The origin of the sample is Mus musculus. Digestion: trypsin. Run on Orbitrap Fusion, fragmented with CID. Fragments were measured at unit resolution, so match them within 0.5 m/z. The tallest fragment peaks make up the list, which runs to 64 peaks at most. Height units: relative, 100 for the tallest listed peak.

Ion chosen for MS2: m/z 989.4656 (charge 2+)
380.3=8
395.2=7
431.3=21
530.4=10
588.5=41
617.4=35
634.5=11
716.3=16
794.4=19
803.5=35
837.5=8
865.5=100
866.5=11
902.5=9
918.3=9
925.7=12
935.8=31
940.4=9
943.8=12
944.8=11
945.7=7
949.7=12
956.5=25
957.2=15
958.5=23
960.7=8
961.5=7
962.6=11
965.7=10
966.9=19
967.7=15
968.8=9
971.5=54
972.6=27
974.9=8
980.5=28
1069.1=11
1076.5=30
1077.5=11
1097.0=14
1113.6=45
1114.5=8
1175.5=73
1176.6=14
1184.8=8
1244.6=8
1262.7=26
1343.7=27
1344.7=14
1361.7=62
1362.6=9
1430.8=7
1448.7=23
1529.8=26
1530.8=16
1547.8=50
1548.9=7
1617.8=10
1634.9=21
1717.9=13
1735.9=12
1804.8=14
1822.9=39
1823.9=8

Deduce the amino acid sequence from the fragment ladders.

The precursor appears at m/z 989.4656 with charge 2+; its neutral mass is 1976.917 Da.

y-ion ladder, read starting at the C-terminus, from H2O plus a proton (19.018):
y(n) 431.3: +412.3 = a gap, not read here
y(n) 530.4: +99.1 = V
y(n) 617.4: +87.0 = S
y(n) 716.3: +98.9 = V
y(n) 803.5: +87.2 = S
y(n) 902.5: +99.0 = V
y(n) 1113.6: +211.1 = a gap that could be N + P
y(n) 1184.8: +71.2 = A
y(n) 1617.8: +433.0 = a gap, not read here
What remains between the final y ion and the whole peptide (MH+)? 360.1 = M with the terminal +229.16

Stepping through the b ions from the N-terminus, beginning from a proton (1.007):
b(n) 634.5: +633.5 = a gap, not read here
b(n) 794.4: +159.9 = C(+57.02)
b(n) 865.5: +71.1 = A
b(n) 962.6: +97.1 = P
b(n) 1076.5: +113.9 = N
b(n) 1175.5: +99.0 = V
b(n) 1262.7: +87.2 = S
b(n) 1361.7: +99.0 = V
b(n) 1448.7: +87.0 = S
b(n) 1547.8: +99.1 = V
b(n) 1634.9: +87.1 = S
b(n) 1735.9: +101.0 = T
b(n) 1822.9: +87.0 = S
Between the last b ion and the whole peptide (MH+ - H2O): 137.0 = H

Joining the ladders at b 634.5 and y 1617.8: 273.4 = a gap that could be C(+57.02) + L/I, or S + W

Putting the steps together: (+229.16)-M[273.4 Da]C(+57.02)APNVSVSVSTSH. This is not a full sequence.

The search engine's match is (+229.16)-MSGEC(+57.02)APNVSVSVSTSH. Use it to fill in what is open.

Gap 273.4 -> SGE (273.096)
Its calculated mass is 1976.913 Da, and the precursor gives 1976.917.

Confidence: 0.99
Interpreted peaks: y4 (431.3); y5 (530.4); y6 (617.4); b4 (634.5); y7 (716.3); b5 (794.4); y8 (803.5); a6 (837.5); b6 (865.5); b6 M+1 (866.5); y9 (902.5); b7 (962.6); precursor-H2O++ (980.5); b8 (1076.5); b8 M+1 (1077.5); y11 (1113.6); y11 M+1 (1114.5); b9 (1175.5); b9 M+1 (1176.6); y12 (1184.8); b10-H2O (1244.6); b10 (1262.7); b11-H2O (1343.7); b11 (1361.7); b11 M+1 (1362.6); b12-H2O (1430.8); b12 (1448.7); b13-H2O (1529.8); b13 (1547.8); b13 M+1 (1548.9); y16 (1617.8); b14 (1634.9); b15-H2O (1717.9); b15 (1735.9); b16-H2O (1804.8); b16 (1822.9); b16 M+1 (1823.9)